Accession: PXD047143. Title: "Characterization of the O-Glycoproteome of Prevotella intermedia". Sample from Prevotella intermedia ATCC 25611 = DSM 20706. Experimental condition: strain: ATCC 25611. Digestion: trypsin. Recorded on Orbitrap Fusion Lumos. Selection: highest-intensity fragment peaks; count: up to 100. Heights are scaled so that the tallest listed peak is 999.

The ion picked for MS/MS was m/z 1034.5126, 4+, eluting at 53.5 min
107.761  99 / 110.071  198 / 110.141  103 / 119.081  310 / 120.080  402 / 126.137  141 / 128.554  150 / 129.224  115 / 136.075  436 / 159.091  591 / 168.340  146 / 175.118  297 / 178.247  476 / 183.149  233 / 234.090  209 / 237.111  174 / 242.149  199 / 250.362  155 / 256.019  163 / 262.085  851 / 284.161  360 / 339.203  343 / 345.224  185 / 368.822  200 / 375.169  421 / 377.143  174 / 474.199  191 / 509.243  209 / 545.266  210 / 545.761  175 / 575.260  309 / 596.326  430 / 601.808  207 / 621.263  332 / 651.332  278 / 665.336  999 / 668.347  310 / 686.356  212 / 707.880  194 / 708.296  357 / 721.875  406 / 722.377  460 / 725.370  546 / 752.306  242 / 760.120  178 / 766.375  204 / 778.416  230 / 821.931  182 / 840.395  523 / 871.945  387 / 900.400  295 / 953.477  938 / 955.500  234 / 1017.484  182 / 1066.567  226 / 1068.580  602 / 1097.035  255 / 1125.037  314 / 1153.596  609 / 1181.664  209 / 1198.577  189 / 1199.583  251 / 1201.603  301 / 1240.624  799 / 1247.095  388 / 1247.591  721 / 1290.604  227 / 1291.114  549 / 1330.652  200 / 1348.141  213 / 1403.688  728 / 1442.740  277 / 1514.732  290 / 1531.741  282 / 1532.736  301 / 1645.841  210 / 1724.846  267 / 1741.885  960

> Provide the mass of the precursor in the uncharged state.
Applying (m/z − 1.00728) × 4 yields 4134.021 Da.

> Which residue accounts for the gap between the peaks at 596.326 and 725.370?
The match is glutamate (E): gap 129.044, residue mass 129.043.

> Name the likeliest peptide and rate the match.
TC(cam)LYDKHVALGALISPFGGFDMPIQYSSIIDEHNAVR (confidence 0.99)

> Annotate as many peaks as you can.
y(1) at 175.118 | y(3) at 345.224 | y(5) at 596.326 | y(6) at 725.370 | y(7) at 840.395 | y(8) at 953.477 | y(9) at 1066.567 | y(10) at 1153.596 | y(11) at 1240.624 | y(12) at 1403.688 | y(13) at 1531.741 | y(13)^2 at 766.375 | y(15) at 1741.885 | y(20)^2 at 1125.037 | y(21)^2 at 1198.577 | y(22)^2 at 1247.095 | y(23)^2 at 1290.604 | b(2) at 262.085 | b(3) at 375.169 | b(8) at 1017.484 | b(8)^2 at 509.243 | b(10) at 1201.603 | b(12)^2 at 665.336 | b(13) at 1442.740 | b(13)^2 at 721.875 | b(14)^2 at 778.416 | b(15)^2 at 821.931 | y(13)-NH3 at 1514.732 | y(15)-NH3 at 1724.846 | b(7)-H2O at 900.400 | a(2) at 234.090 | IQ internal at 242.149 | PIQ internal at 339.203 | GGFD internal at 377.143 | PFGGFD internal at 621.263 | immonium H at 110.071 | immonium F at 120.080 | immonium Y at 136.075 | b(13)^2 iso1 at 722.377 | y(22)^2 iso1 at 1247.591 | y(23)^2 iso1 at 1291.114 | y(13) iso1 at 1532.736

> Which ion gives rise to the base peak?
m/z 665.336 = b(12)^2; the first 12 residues (TCLYDKHVALGA), charge 2+.

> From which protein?
Aminomethyltransferase (gcvT, A0A246ET92), residues 6 to 42.

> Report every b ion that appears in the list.
b2, b3, b8, b10, b12, b13, b14 and b15.

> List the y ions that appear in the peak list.
y1, y3, y5, y6, y7, y8, y9, y10, y11, y12, y13, y15, y20, y21, y22 and y23.